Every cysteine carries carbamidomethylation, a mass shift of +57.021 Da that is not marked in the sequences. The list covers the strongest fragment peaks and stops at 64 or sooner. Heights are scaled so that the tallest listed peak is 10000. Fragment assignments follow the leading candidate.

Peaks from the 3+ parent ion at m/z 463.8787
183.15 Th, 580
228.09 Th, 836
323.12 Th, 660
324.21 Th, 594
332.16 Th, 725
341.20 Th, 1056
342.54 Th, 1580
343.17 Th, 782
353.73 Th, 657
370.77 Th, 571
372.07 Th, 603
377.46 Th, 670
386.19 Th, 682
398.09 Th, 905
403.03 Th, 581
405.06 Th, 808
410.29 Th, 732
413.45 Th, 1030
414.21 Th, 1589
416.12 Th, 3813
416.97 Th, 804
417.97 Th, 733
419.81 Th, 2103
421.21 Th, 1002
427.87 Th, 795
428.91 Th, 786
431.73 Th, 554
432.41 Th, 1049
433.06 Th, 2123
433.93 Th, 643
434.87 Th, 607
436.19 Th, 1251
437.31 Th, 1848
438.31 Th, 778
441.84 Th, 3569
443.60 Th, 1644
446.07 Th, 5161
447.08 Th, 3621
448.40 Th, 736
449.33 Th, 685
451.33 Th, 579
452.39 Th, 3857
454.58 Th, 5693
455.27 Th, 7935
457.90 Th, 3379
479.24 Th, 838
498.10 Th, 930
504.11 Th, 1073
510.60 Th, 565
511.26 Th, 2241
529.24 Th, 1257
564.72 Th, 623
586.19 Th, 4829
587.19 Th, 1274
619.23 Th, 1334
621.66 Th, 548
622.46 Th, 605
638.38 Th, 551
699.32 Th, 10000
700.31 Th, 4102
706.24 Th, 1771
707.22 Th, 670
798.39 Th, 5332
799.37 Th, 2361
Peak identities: {"332.16": "y3", "342.54": "b5(2+)", "353.73": "y7(2+)", "386.19": "b6(2+)", "433.06": "y4", "433.93": "y4 13C", "443.60": "b7(2+)", "457.90": "precursor-H2O(3+)", "479.24": "b8(2+)", "498.10": "b4", "504.11": "y5", "564.72": "y10(2+)", "619.23": "y6", "638.38": "y11(2+)", "706.24": "y7", "707.22": "y7 13C"}
ID: NM(+15.99)HVWSDATGQK
How sure: 95%
Mods: oxidation on M2
Chemical formula: C58H88N18O20S
Monoisotopic mass: 1388.6143 Da
Precursor error: -0.0 ppm
Intensity explained: 17%
Bonds covered: 8 of 11
Source protein: Inner membrane lipoprotein DcrB (dcrB, P0AEE1)
Protein positions: 71-82

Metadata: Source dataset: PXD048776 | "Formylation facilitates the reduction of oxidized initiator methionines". Species: Escherichia coli. The sample: method: C18 nanoLC, Orbitrap Fusion Lumos, positive mode, DDA CID. The peptides come from proteins digested with trypsin. The experiment used CID for fragmentation. Fragments were measured at unit resolution, so match them within 0.5 m/z.